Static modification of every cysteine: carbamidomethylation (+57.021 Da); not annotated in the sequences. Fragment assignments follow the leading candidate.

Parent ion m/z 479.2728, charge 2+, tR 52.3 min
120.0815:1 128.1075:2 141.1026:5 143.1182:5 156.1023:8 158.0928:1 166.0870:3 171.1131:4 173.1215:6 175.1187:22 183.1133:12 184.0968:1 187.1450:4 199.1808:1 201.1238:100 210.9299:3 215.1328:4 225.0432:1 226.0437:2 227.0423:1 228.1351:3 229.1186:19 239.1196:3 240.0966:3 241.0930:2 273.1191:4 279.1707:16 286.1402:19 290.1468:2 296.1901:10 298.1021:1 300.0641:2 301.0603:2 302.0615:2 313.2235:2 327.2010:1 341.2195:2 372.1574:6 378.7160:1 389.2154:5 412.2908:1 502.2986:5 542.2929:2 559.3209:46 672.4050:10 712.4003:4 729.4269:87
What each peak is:
143.1182: IG-28 internal
158.0928: y1-17
171.1131: IG internal
175.1187: y1
201.1238: a2
228.1351: GLG internal
229.1186: b2
273.1191: y2-17
286.1402: b3
290.1468: y2
341.2195: IGLG internal
389.2154: y3
502.2986: y4
542.2929: y5-17
559.3209: y5
672.4050: y6
712.4003: y7-17
729.4269: y7
Potential peptides: {"DIGLGLVDR": "99%"}
PTMs: none
Theoretical neutral mass: 956.5291 Da
Cleavages seen: 7 of 8
Neutral mass: 956.531 Da
Order taken from the database: D1-I2

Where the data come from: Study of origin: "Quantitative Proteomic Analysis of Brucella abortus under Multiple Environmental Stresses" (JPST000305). The sample under study is from Brucella abortus. Sample details: strain: 104-M; material: cells. The proteins were cleaved with trypsin. The mass spectrometer was Q Exactive.